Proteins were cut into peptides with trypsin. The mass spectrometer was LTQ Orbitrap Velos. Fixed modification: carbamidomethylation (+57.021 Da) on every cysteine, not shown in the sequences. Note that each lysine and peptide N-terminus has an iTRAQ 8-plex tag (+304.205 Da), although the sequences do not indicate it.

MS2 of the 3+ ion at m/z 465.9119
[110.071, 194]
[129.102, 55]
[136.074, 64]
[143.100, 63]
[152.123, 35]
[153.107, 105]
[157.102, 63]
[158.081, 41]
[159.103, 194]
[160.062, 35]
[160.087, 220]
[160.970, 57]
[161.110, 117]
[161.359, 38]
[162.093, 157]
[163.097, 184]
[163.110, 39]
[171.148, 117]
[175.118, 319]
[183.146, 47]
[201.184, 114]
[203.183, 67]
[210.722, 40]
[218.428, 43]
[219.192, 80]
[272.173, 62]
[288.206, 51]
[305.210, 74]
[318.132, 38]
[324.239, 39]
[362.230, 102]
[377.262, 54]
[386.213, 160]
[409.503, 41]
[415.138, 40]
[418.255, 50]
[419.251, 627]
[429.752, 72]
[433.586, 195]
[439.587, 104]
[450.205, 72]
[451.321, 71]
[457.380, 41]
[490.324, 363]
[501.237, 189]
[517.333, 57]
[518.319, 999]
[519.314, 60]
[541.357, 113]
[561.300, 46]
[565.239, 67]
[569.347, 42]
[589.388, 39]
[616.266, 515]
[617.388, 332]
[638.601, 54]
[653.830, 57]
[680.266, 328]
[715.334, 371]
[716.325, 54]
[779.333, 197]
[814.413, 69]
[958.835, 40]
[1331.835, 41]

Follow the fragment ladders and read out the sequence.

Precursor m/z 465.9119 at 3+ works out to 1394.714 Da neutral mass.

With water plus a proton (19.018) as the starting point, the y ladder from the C-terminus reads:
y1 175.118: +156.100 = R
y3 450.205: +275.087 = a gap, perhaps M(+15.99) + Q
y4 565.239: +115.034 = D
y5 680.266: +115.027 = D
y6 779.333: +99.067 = V
Final y -> MH+: 616.39 = tentatively R + R, after taking off the terminal +304.21

The b ladder begins at 1.007 (a proton) and is read from the N-terminus:
b1 362.230: +361.223 = G with the terminal +304.21
b2 419.251: +57.021 = G
b3 518.319: +99.068 = V
b4 617.388: +99.069 = V

Together the steps give GGVVVDD<gap 275.087>R, with each open stretch written as its mass.

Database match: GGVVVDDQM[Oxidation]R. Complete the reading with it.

The gap of 275.087 is QM[Oxidation], calculated 275.094.
Total: 1394.713 Da calculated, 1394.714 Da from the precursor.

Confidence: 0.99
Marked peaks:
- 175.118: y1
- 450.205: y3
- 565.239: y4
- 680.266: y5
- 779.333: y6
- 362.230: b1
- 419.251: b2
- 518.319: b3
- 617.388: b4
- 386.213: y3-CH4SO
- 501.237: y4-CH4SO
- 616.266: y5-CH4SO
- 715.334: y6-CH4SO
- 490.324: a3
- 305.210: whole tag